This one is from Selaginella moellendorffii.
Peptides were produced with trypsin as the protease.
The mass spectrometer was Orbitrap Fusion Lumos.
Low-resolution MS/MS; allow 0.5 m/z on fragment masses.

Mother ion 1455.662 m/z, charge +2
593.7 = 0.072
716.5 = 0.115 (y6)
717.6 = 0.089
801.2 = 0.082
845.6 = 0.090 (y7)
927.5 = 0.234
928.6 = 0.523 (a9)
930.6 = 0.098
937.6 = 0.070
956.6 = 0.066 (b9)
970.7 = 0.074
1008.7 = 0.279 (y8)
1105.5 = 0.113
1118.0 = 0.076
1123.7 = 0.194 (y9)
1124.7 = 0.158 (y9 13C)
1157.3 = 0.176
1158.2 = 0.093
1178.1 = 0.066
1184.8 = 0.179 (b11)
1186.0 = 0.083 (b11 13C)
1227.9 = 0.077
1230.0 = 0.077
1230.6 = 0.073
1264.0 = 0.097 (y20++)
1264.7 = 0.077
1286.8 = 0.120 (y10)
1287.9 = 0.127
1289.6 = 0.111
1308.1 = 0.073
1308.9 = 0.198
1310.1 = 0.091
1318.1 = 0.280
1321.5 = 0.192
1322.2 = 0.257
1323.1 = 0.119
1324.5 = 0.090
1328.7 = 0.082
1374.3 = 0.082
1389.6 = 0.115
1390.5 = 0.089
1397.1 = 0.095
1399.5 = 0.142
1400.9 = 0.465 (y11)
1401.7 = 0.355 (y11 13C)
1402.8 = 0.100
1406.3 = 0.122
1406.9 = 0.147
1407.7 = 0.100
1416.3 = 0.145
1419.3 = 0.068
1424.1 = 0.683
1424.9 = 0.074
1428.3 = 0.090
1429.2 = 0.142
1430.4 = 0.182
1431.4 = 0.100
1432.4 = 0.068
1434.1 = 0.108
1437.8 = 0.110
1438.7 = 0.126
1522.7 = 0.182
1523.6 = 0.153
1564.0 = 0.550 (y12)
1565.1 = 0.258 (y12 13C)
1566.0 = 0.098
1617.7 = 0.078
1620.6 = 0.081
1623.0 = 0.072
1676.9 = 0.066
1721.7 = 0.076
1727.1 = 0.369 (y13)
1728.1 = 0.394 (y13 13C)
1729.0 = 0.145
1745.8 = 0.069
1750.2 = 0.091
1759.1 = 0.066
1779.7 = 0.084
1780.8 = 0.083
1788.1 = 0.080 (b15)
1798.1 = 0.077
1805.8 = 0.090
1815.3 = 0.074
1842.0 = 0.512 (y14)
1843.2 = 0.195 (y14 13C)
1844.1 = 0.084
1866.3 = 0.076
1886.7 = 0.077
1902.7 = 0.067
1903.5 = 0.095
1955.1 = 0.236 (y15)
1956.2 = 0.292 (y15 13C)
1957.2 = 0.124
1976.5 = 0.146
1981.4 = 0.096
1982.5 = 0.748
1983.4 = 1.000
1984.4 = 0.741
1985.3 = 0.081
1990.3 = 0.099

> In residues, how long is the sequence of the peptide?
Its length is 24 residues.

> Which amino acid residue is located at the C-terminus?
Arginine, R.

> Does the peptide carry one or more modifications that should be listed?
Yes, this peptide has oxidation on M8.

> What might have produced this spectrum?
1. VPSTPVEM(ox)VLDYYNYDYEFAEPPR	high

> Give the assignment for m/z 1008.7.
The peak at m/z 1008.7 belongs to y8, i.e. the last 8 residues (YEFAEPPR), charge 1+.

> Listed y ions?
y6, y7, y8, y9, y10, y11, y12, y13, y14, y15 and y20.

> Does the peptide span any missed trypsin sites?
No.